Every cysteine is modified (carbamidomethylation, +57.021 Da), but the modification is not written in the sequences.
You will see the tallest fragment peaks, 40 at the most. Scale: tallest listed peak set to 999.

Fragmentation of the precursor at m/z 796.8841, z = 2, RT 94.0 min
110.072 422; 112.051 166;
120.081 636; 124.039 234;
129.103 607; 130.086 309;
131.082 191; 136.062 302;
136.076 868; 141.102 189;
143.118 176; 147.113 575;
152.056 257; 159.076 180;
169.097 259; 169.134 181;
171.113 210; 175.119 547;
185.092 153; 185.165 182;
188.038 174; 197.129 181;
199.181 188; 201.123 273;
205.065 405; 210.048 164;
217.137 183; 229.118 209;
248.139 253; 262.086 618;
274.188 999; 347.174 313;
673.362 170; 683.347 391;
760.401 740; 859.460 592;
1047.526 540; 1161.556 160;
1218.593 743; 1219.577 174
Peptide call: GM(ox)GIGNGMVSAVNDVR
How sure: very high
Theoretical neutral mass: 1591.7447 Da | Precursor mass error: +5.6 ppm | Intensity explained: 39% | Bonds covered: 10 of 15 | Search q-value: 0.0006 | Protein: Carboxypeptidase (ctsa-2, Q94269)
Annotated peaks:
110.072 422 <?>; 112.051 166 <?>;
120.081 636 <?>; 124.039 234 <?>;
129.103 607 <?>; 130.086 309 <?>;
131.082 191 <?>; 136.062 302 <?>;
136.076 868 <?>; 141.102 189 <?>;
143.118 176 <?>; 147.113 575 <?>;
152.056 257 <?>; 159.076 180 <?>;
169.097 259 <?>; 169.134 181 <?>;
171.113 210 <?>; 175.119 547 <y1>;
185.092 153 <?>; 185.165 182 <?>;
188.038 174 <?>; 197.129 181 <?>;
199.181 188 <?>; 201.123 273 <?>;
205.065 405 <b2>; 210.048 164 <?>;
217.137 183 <?>; 229.118 209 <?>;
248.139 253 <?>; 262.086 618 <b3>;
274.188 999 <y2>; 347.174 313 <?>;
673.362 170 <y6>; 683.347 391 <?>;
760.401 740 <y7>; 859.460 592 <y8>;
1047.526 540 <y10>; 1161.556 160 <y11>;
1218.593 743 <y12>; 1219.577 174 <?>

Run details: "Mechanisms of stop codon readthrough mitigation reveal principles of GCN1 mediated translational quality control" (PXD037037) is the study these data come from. The study's record names Caenorhabditis elegans and Homo sapiens. The peptides come from proteins digested with trypsin. Mass spectrometer Q Exactive HF, fragmentation HCD.